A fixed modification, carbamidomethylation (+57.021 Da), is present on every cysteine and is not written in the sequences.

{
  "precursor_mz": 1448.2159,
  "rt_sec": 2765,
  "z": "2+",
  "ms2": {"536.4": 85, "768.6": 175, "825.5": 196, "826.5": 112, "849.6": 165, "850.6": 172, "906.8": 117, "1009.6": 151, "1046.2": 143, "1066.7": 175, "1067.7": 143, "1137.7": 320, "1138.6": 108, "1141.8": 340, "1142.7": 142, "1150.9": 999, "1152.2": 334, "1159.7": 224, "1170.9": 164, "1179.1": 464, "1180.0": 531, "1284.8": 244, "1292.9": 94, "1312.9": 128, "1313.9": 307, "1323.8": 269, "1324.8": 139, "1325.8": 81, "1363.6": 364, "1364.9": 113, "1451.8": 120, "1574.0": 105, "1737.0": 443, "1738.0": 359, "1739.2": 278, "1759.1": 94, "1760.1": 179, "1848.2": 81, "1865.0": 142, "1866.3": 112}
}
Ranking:
#1 GLTGPIGPP[+15.9949]GPAGAP[+15.9949]GDKGEAGPSGPP[+15.9949]GPTGAR, 0.30
Observed mass: 2894.417 Da
Ion assignments:
y8 768.6
y9 825.5
y9+i 826.5
y11 1009.6
y12 1066.7
y12+i 1067.7
y13 1137.7
y13+i 1138.6
b14-H2O 1141.8
b14-H2O+i 1142.7
y26^2 1150.9
b14 1159.7
y27^2 1179.1
y30^2 1312.9
y15 1323.8
y15+i 1324.8
y31^2 1363.6
y16 1451.8
y19 1737.0
y19+i 1738.0
b20 1759.1
y21 1865.0

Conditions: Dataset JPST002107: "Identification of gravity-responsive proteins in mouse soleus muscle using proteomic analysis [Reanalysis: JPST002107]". Origin (species): Mus musculus. Sample conditions: strain: C57BL/6J; material: soleus muscle; treatment: hypergravity. enzyme=trypsin. Run on LTQ Orbitrap Elite. Fragment masses are of low resolution, good to about 0.5 m/z.